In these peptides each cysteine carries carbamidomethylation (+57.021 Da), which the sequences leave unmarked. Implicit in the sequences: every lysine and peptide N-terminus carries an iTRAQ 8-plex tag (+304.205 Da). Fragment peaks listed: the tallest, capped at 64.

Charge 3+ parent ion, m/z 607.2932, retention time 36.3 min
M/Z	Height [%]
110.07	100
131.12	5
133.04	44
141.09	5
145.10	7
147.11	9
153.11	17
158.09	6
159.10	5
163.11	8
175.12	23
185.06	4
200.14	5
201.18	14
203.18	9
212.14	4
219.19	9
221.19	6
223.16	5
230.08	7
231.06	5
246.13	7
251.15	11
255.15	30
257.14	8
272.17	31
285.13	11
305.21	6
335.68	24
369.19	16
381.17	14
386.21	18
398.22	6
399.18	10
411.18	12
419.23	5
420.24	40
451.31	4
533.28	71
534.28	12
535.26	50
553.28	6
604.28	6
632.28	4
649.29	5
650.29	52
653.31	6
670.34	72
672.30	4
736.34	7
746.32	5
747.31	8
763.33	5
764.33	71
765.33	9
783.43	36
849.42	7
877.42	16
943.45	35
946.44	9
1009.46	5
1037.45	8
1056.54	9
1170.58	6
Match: DDN(deam)NLCLHFNPR
Probability: 0.99
Other contenders: none in contention
Mods: deamidation on N3
Chemical formula: C70[13C]7H118N23[15N]O25S
Calculated monoisotopic mass: 1818.8626 Da
Precursor mass error: -2.6 ppm
Bonds covered: 11 of 11
Precursor neutral mass: 1818.858 Da
Order taken from the database: none
Interpreted peaks:
* 110.07 = imm. H
* 133.04 = imm. C(cam)
* 158.09 = y1-NH3
* 175.12 = y1
* 223.16 = internal-LH-CO
* 230.08 = internal-N(deam)N
* 231.06 = internal-DN(deam)
* 251.15 = internal-LH
* 255.15 = y2-NH3
* 257.14 = internal-HF-CO
* 272.17 = y2
* 285.13 = internal-HF
* 335.68 = y5++
* 369.19 = y3-NH3
* 386.21 = y3
* 398.22 = internal-LHF
* 399.18 = internal-HFN
* 411.18 = internal-CLH
* 420.24 = b1
* 533.28 = y4
* 535.26 = b2
* 632.28 = b3-H2O
* 650.29 = b3
* 653.31 = y5-NH3
* 670.34 = y5
* 736.34 = a4
* 746.32 = b4-H2O
* 747.31 = b4-NH3
* 764.33 = b4
* 783.43 = y6
* 849.42 = a5
* 877.42 = b5
* 943.45 = y7
* 1009.46 = a6
* 1037.45 = b6
* 1056.54 = y8
* 1170.58 = y9

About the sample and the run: The specimen is from Capra hircus. The sample: strain: Anhui white goat; material: ovary; itraq mix: prepubertal and pubertal ovaries. Enzymatic digestion was performed using trypsin. Measurements were performed with Q Exactive HF as the instrument.